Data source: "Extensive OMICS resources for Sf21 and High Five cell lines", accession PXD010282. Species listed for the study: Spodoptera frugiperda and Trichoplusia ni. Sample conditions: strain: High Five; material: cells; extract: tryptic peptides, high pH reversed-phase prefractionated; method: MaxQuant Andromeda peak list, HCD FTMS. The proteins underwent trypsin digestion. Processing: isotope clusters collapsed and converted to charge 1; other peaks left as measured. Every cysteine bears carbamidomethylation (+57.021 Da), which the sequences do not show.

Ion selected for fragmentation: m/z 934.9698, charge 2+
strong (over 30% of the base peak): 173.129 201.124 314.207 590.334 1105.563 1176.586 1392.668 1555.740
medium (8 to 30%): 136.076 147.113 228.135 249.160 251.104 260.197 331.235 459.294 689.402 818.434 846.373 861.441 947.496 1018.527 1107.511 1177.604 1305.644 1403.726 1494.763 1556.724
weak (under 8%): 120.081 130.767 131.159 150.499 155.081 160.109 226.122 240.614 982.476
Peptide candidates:
- SLLYSEASAEEVMQALK | 0.99
Elemental formula: C81H133N19O29S | Precursor mass error: +0.7 ppm | Cleavages seen: 14 of 16 | Neutral mass: 1867.925 Da | Order not fixed by the main ion series: S1-L2
Ions assigned:
imm(Y)	136.076
y1	147.113
a2	173.129
b2	201.124
internal-YS	251.104
y2	260.197
b3	314.207
y3	331.235
y4	459.294
y5	590.334
y6	689.402
y8	947.496
y9	1018.527
y10	1105.563
y11	1176.586
y12	1305.644
y13	1392.668
y14	1555.740